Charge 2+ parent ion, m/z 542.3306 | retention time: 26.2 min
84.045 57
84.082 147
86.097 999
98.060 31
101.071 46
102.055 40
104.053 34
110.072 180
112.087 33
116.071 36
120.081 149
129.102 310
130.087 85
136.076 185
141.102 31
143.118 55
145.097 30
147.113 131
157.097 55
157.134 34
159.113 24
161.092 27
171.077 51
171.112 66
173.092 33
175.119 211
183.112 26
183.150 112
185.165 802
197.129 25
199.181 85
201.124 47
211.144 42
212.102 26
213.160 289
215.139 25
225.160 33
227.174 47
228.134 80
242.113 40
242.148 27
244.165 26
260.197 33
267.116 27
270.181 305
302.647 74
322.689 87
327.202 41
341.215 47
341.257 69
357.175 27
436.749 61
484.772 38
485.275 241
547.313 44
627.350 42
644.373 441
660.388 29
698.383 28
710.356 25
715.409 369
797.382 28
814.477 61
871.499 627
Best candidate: VIGVAPTSALR
Estimated probability: 99%
Chemical formula: C48H86N14O14
Theoretical neutral mass: 1082.6448 Da
Cleavages seen: 5 of 10
Protein: Synaptotagmin protein 4 (A0A068Y6M1)
Organism: Echinococcus multilocularis
Residues whose order the peaks leave open: V1-I2, P6-L10
Labelled peaks:
- 175.119: y1+
- 644.373: y6+
- 322.689: y6++
- 715.409: y7+
- 814.477: y8+
- 871.499: y9+
- 213.160: b2+
- 270.181: b3+
- 627.350: y6-NH3+
- 698.383: y7-NH3+
- 185.165: a2+
- 129.102: internal-GV-CO
- 143.118: internal-IG-CO
- 157.097: internal-GV
- 171.112: internal-IG
- 228.134: internal-GVA
- 357.175: internal-APTS
- 86.097: immonium L/I
- 112.087: immonium R-NH3

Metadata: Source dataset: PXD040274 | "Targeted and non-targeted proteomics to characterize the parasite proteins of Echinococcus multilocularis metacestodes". Organism(s): Echinococcus multilocularis. Sample details: material: metacestode vesicle tissue; method: nanoLC C18, Q Exactive, data-dependent label-free. Protease: trypsin. Fragmentation was carried out by HCD.